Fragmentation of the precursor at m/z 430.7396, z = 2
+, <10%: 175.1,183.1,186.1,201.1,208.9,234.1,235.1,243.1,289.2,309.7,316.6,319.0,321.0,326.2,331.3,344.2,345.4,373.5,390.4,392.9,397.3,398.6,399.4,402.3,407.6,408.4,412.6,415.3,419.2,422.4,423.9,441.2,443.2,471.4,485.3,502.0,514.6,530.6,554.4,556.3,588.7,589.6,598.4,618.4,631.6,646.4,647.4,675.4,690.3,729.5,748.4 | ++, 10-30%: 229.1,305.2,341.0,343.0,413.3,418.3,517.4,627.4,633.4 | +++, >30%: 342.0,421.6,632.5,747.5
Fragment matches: y2 +SK (234.1), y3 +A (305.2), y4 +I (418.3), y5 +V (517.4), y6 +D (632.5), y7 +D (747.5), b2 +ID (229.1), b3 +D (344.2), b4 +V (443.2), b5 +I (556.3), b6 +A (627.4), y7-H2O (729.5), b3-H2O (326.2), a2 (201.1), a4 (415.3), parent-H2O 2+ (421.6), y4 iso1 (419.2), y6 iso1 (633.4), y7 iso1 (748.4)
Candidate: IDDVIASK
Assignment confidence: 0.99
PTMs: none
Chemical formula: C37H65N9O14
Neutral mass: 859.465 Da
Stretches of unproven order: S7-K8

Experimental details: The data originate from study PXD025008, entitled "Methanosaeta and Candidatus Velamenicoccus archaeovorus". Sample details: run type: fraction series; organism: Methanosaeta and Candidatus Velamenicoccus archaeovorus (enrichment culture); material: cells; medium: methanogenic medium with limonene as carbon source; fraction: gel slice 10. The sample was digested using trypsin. The peptide ions were fragmented by CID; the mass spectrometer was LTQ Orbitrap Velos. MS2 resolution: low (0.5 m/z tolerance).